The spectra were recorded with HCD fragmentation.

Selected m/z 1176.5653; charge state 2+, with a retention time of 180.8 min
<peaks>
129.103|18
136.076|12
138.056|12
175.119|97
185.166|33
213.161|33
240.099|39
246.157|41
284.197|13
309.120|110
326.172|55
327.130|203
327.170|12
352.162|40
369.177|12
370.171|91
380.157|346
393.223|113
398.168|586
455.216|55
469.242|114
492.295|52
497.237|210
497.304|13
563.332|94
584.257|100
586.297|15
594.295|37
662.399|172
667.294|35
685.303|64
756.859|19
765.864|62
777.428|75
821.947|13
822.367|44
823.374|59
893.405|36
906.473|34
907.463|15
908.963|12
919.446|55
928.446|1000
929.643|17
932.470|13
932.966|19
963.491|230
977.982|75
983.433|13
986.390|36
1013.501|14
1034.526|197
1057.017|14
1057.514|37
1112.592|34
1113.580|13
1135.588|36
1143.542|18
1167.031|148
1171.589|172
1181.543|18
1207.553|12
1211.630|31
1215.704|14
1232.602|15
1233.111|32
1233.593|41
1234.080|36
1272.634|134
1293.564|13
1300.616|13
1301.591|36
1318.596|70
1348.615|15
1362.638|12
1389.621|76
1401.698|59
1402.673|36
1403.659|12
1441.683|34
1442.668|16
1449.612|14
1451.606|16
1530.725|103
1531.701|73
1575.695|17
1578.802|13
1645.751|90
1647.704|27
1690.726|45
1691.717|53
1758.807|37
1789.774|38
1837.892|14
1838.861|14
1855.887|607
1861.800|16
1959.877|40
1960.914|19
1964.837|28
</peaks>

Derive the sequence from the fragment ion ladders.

The precursor at m/z 1176.5653 with charge 2+ has a neutral mass of 2351.116 Da.

y ions, from the C-terminus, starting at water plus a proton (19.018):
y1 175.119: +156.101 = R
y2 246.157: +71.038 = A
y3 393.223: +147.066 = F
y4 492.295: +99.072 = V
y5 563.332: +71.037 = A
y6 662.399: +99.067 = V
y7 777.428: +115.029 = D
y8 906.473: +129.045 = E
y9 963.491: +57.018 = G
y10 1034.526: +71.035 = A
y11 1171.589: +137.063 = H
y12 1272.634: +101.045 = T
y14 1530.725: +258.091 = a gap consistent with E + E
y15 1645.751: +115.026 = D
y17 1855.887: +210.136 = a gap, perhaps L/I + P
Intact peptide (MH+) less the final y ion: 496.24 = residues left unassigned

b ions: N-terminus first, starting mass one proton (1.007):
b 240.099: +239.092 = residues left unassigned
b 327.130: +87.031 = S
b 398.168: +71.038 = A
b 497.237: +99.069 = V
b 594.295: +97.058 = P
b 1181.543: +587.248 = residues left unassigned
b 1318.596: +137.053 = H
b 1389.621: +71.025 = A
b 1575.695: +186.074 = a gap, perhaps W, or A + D, or E + G
b 1690.726: +115.031 = D

The complement of y 1645.751 lies 113.08 from b 594.295: L/I

What the steps support is <gap 239.092>SAVPLD<gap 258.091>THAGEDVAVFAR; they leave the rest open. I and L are not distinguished.

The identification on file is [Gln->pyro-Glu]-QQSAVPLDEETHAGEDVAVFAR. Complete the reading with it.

The gap of 239.092 is [Gln->pyro-Glu]-QQ, calculated 239.091.
The gap of 258.091 is EE, calculated 258.085.
Peptide mass: 2351.103 Da (calculated).

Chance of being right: 99%
Fragment matches:
  175.12 y1
  240.10 b2
  246.16 y2
  309.12 b3-H2O
  326.17 int PLD
  327.13 b3
  370.17 a4
  380.16 b4-H2O
  393.22 y3
  398.17 b4
  455.22 int PLDE
  469.24 a5
  492.30 y4
  497.24 b5
  563.33 y5
  584.26 int PLDEE
  586.30 y11²⁺
  594.30 b6
  662.40 y6
  685.30 int PLDEET
  756.86 y14-H2O²⁺
  765.86 y14²⁺
  777.43 y7
  823.37 y15²⁺
  906.47 y8
  919.45 y17-H2O²⁺
  928.45 y17²⁺
  963.49 y9
  977.98 y18²⁺
  1013.50 y19²⁺
  1034.53 y10
  1057.02 y20²⁺
  1171.59 y11
  1181.54 b11
  1272.63 y12
  1318.60 b12
  1389.62 b13
  1530.73 y14
  1575.70 b15
  1645.75 y15
  1690.73 b16
  1691.72 b16+i
  1837.89 y17-H2O
  1838.86 y17-NH3
  1855.89 y17